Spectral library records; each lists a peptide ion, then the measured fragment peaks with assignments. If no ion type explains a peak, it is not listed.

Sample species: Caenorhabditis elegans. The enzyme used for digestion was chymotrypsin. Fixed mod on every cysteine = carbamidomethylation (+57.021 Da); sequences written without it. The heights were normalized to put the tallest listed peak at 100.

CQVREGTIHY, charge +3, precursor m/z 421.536
133.043 [51] <a1>,
136.076 [69] <immonium Y>,
182.081 [40] <y1>,
272.071 [18] <b2-NH3>,
289.097 [21] <b2>,
301.130 [26] <y2-H2O>,
319.141 [100] <y2>,
432.225 [9] <y3>,
527.240 [8] <b4-NH3>,
803.383 [19] <a7>,
813.369 [33] <b7-H2O>,
831.379 [34] <b7>,
875.438 [8] <y7>
Confidence in the match: firm, 99%

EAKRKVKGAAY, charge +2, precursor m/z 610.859
129.066 [7] <int. GA>,
136.075 [5] <immonium Y>,
143.082 [2] <int. AA>,
173.092 [6] <a2>,
182.081 [25] <y1>,
200.102 [9] <int. GAA>,
253.118 [24] <y2>,
257.160 [3] <int. KGA>,
328.197 [8] <int. KGAA>,
347.721 [10] <b6-H2O++>,
449.285 [5] <b8++>,
509.272 [12] <y5>,
510.816 [4] <y9++>,
613.380 [14] <b5>,
684.452 [14] <a6>,
694.437 [14] <b6-H2O>,
712.448 [17] <b6>,
736.436 [6] <y7>,
822.529 [20] <b7-H2O>,
840.541 [34] <b7>,
879.552 [20] <b8-H2O>,
892.536 [4] <y8>,
897.566 [8] <b8>,
940.605 [22] <a9>,
950.590 [40] <b9-H2O>,
968.600 [64] <b9>,
1003.610 [10] <y9-NH3>,
1011.643 [37] <a10>,
1021.627 [53] <b10-H2O>,
1039.638 [100] <b10>,
1091.668 [14] <y10>
Confidence in the match: firm, 99%

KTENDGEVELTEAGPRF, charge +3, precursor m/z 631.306
155.082 [2] <int. GP>,
166.086 [4] <y1>,
187.072 [3] <int. GE>,
187.144 [4] <int. LT-CO>,
197.129 [8] <int. LT-H2O>,
201.124 [4] <int. EV-CO>,
203.103 [9] <int. TE-CO>,
210.124 [2] <y3++>,
212.140 [3] <b2-H2O>,
213.087 [4] <int. TE-H2O>,
215.139 [9] <int. LT>,
225.124 [6] <int. EL-H2O>,
229.119 [9] <int. EV>,
230.077 [2] <int. ND>,
230.150 [2] <b2>,
231.098 [12] <int. TE>,
243.134 [2] <int. EL>,
254.161 [2] <int. PR>,
302.099 [4] <int. DGE>,
302.134 [2] <int. TEA>,
305.161 [5] <y2-NH3>,
341.182 [2] <b3-H2O>,
359.193 [3] <b3>,
382.220 [3] <int. AGPR>,
401.168 [2] <int. DGEV>,
402.214 [13] <y3-NH3>,
416.142 [4] <int. ENDG>,
419.241 [19] <y3>,
437.203 [3] <b8++>,
456.210 [2] <b4-NH3>,
459.236 [8] <y4-NH3>,
473.236 [3] <b4>,
476.263 [70] <y4>,
547.300 [100] <y5>,
570.253 [3] <b5-H2O>,
588.264 [12] <b5>,
599.784 [2] <b11-H2O++>,
645.285 [8] <b6>,
658.332 [9] <y6-H2O>,
676.342 [62] <y6>,
746.332 [5] <a7>,
756.317 [9] <b7-H2O>,
759.379 [3] <y7-H2O>,
774.328 [75] <b7>,
777.390 [96] <y7>,
845.401 [8] <a8>,
855.386 [9] <b8-H2O>,
872.459 [10] <y8-H2O>,
873.396 [55] <b8>,
890.474 [42] <y8>,
974.443 [5] <a9>,
984.428 [12] <b9-H2O>,
1001.505 [11] <y9-H2O>,
1002.437 [75] <b9>,
1019.516 [24] <y9>,
1087.530 [3] <a10>,
1097.509 [2] <b10-H2O>,
1100.567 [3] <y10-H2O>,
1115.520 [13] <b10>,
1118.586 [2] <y10>,
1198.557 [7] <b11-H2O>,
1216.571 [6] <b11>
Confidence in the match: firm, 99%

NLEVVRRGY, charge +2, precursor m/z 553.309
136.076 [6] <immonium Y>,
182.082 [4] <y1>,
200.140 [100] <a2>,
211.108 [8] <b2-NH3>,
215.140 [4] <int. LE-CO>,
228.135 [43] <b2>,
239.103 [3] <y2>,
243.135 [7] <int. LE>,
340.151 [6] <b3-NH3>,
357.178 [24] <b3>,
378.178 [3] <y3-NH3>,
395.205 [11] <y3>,
456.247 [5] <b4>,
462.774 [5] <b8++>,
487.776 [3] <y8-NH3++>,
534.280 [20] <y4-NH3>,
544.305 [6] <prec-H2O++>,
633.348 [39] <y5-NH3>,
650.375 [4] <y5>,
711.417 [3] <b6>,
732.417 [56] <y6-NH3>,
749.444 [40] <y6>,
861.460 [76] <y7-NH3>,
867.518 [12] <b7>,
878.487 [16] <y7>,
907.515 [4] <b8-NH3>,
974.544 [6] <y8-NH3>,
991.572 [10] <y8>
Confidence in the match: firm, 99%

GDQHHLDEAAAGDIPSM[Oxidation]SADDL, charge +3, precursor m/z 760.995
159.076 [8] <int. SA>,
185.092 [10] <int. PS>,
200.103 [3] <int. AAG>,
203.066 [3] <int. DD-CO>,
211.145 [4] <int. IP>,
229.119 [5] <y2-H2O>,
231.061 [8] <int. DD>,
235.075 [8] <int. SM[Oxidation]>,
244.093 [10] <int. DQ>,
247.129 [11] <y2>,
274.104 [4] <int. SAD>,
286.141 [4] <int. GDI>,
306.112 [5] <int. M[Oxidation]SA>,
314.118 [12] <int. PSM[Oxidation]-H2O>,
332.128 [12] <int. PSM[Oxidation]>,
402.177 [15] <b7++>,
415.184 [5] <y4-H2O>,
419.162 [5] <int. PSM[Oxidation]S>,
457.693 [4] <b8-H2O++>,
490.199 [5] <int. PSM[Oxidation]SA>,
493.210 [6] <b9-H2O++>,
528.730 [7] <b10-H2O++>,
547.239 [9] <a5>,
564.248 [7] <b11-H2O++>,
575.234 [15] <b5>,
601.764 [11] <b12++>,
605.227 [14] <int. PSM[Oxidation]SAD>,
688.318 [16] <b6>,
787.346 [13] <y8-CH4SO>,
803.346 [13] <b7>,
833.337 [5] <y8-H2O>,
851.348 [17] <y8>,
932.389 [42] <b8>,
975.431 [4] <a9>,
1003.427 [94] <b9>,
1046.467 [10] <a10>,
1074.463 [74] <b10>,
1145.501 [33] <b11>,
1299.533 [5] <b13-H2O>,
1317.550 [100] <b13>,
1402.638 [7] <a14>,
1430.634 [27] <b14>
Confidence in the match: firm, 99%